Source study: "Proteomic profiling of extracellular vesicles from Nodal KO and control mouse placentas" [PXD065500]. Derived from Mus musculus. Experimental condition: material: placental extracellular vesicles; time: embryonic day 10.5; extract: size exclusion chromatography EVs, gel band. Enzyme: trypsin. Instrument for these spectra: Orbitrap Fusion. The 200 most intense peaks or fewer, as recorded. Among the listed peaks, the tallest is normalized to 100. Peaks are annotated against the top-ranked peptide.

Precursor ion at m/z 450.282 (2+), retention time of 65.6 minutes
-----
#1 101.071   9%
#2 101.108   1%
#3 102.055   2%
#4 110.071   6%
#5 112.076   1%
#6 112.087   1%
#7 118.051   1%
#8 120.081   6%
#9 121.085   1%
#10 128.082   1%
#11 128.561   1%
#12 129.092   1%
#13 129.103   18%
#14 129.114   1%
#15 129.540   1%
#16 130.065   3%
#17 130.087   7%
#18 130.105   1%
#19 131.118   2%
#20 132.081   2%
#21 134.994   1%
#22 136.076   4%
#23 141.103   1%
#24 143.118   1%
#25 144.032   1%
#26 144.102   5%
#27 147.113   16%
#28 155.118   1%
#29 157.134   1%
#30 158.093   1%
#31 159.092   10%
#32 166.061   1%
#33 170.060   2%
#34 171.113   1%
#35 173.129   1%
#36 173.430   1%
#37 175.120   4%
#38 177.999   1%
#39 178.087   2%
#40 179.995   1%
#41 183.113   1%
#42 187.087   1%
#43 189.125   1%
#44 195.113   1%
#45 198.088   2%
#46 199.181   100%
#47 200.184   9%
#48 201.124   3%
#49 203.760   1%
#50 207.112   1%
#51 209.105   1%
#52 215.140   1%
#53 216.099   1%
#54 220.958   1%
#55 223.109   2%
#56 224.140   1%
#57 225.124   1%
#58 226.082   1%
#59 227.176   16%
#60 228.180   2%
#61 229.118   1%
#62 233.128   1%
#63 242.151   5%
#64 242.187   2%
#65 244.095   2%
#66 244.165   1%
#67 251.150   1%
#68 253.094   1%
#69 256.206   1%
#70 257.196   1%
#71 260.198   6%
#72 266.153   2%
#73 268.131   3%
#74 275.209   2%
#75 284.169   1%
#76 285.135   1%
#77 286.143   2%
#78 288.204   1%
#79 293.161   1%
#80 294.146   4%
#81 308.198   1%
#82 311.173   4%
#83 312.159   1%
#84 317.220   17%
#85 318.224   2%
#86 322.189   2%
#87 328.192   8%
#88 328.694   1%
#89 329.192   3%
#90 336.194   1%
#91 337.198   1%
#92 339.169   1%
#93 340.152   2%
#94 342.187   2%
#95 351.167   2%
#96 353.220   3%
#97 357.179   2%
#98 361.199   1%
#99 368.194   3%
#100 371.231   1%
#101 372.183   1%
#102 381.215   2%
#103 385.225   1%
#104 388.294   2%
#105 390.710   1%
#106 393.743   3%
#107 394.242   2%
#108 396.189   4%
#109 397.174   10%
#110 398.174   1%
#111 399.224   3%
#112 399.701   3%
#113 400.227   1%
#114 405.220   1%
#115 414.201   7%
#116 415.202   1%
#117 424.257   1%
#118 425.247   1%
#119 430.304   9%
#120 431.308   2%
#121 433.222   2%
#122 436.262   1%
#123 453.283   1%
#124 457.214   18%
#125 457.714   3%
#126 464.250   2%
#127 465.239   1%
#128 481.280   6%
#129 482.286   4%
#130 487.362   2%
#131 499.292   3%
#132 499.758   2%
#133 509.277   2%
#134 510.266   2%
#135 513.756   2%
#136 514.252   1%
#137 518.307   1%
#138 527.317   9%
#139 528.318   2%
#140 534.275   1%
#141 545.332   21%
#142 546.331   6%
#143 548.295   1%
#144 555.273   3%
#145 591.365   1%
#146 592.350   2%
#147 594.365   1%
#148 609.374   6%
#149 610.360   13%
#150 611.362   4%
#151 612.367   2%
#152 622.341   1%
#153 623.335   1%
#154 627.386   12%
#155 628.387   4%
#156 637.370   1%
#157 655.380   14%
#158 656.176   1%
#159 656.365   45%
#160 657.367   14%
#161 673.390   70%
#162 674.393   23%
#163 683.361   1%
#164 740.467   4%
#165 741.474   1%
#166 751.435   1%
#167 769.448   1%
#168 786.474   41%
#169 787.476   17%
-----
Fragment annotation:
imm. Q 101.07
imm. K 101.11
y_1-H2O 129.10
y_1-NH3 130.09
y_1 147.11
a_2 199.18
a_2 13C 200.18
internal-LD-CO 201.12
b_2 227.18
b_2 13C 228.18
internal-LD 229.12
internal-QL 242.15
y_2-H2O 242.19
y_2 260.20
internal-LDG 286.14
y_6-H2O^2+ 328.19
y_6-H2O^2+ 13C 328.69
y_3-NH3 371.23
y_7-NH3^2+ 385.23
y_7^2+ 393.74
y_7^2+ 13C 394.24
internal-LLDG 399.22
internal-LLDG 13C 400.23
internal-LDGQ 414.20
internal-LDGQ 13C 415.20
b_6-NH3 623.34
y_6-H2O 655.38
y_6-NH3 656.37
y_6-NH3 13C 657.37
y_6 673.39
y_6 13C 674.39
y_7-NH3 769.45
y_7 786.47
y_7 13C 787.48
Candidate sequences:
1. LLLDGQLK, probability 0.55
Neutral mass: 898.549 Da